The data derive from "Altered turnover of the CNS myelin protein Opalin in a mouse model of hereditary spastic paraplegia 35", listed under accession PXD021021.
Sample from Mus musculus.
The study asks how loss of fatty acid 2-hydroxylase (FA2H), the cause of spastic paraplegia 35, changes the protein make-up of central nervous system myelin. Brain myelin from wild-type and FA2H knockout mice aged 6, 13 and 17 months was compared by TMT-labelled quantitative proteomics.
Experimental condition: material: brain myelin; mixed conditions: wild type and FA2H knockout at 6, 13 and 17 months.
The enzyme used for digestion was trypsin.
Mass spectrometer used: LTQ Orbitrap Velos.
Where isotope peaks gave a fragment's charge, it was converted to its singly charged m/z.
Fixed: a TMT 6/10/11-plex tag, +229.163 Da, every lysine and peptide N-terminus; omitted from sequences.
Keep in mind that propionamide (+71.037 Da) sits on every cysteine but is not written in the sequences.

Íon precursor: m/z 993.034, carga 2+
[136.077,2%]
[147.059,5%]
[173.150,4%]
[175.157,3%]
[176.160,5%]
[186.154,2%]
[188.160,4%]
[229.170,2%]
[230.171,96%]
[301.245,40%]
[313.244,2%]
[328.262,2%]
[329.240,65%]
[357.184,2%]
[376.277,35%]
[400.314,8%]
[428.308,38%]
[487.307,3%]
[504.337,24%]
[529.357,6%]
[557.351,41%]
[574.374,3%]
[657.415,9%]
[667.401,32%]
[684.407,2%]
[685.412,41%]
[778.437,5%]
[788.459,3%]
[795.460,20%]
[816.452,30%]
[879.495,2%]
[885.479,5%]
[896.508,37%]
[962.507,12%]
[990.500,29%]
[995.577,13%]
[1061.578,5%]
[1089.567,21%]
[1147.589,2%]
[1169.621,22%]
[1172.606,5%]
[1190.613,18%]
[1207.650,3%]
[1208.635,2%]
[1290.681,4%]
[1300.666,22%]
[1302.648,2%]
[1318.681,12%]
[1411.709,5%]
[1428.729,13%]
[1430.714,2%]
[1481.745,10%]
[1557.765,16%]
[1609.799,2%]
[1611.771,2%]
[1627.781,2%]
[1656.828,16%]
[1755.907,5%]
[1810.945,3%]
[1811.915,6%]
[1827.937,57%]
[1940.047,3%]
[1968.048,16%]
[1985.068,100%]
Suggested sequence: VVEQMCVTQYQK
Estimated confidence: firm, 99%
Also possible: none in contention
Monoisotopic mass: 1984.0527 Da
Share of listed intensity explained: 85%
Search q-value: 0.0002
Measured neutral mass: 1984.053 Da
Order not shown by the fragments: none
Peak assignments:
* 1985.068 = precursor
* 230.171 = tag ion
* 329.240 = b_1
* 685.412 = b_4
* 557.351 = b_3
* 301.245 = a_1
* 428.308 = b_2
* 896.508 = y_5
* 376.277 = y_1
* 667.401 = y_3
* 816.452 = b_5
* 990.500 = b_6
* 504.337 = y_2
* 1169.621 = y_7
* 1300.666 = y_8
* 1089.567 = b_7
* 795.460 = y_4
* 1190.613 = b_8
* 1557.765 = y_10
* 1656.828 = y_11
* 1428.729 = y_9
* 995.577 = y_6
* 1318.681 = b_9
* 962.507 = a_6
* 1481.745 = b_10
* 657.415 = a_4
* 400.314 = a_2
* 529.357 = a_3
* 1172.606 = b_8-H2O
* 1061.578 = a_7
* 1411.709 = y_9-NH3
* 778.437 = y_4-NH3
* 1290.681 = a_9
* 487.307 = y_2-NH3
* 788.459 = a_5
* 1609.799 = b_11
* 136.077 = imm(Y)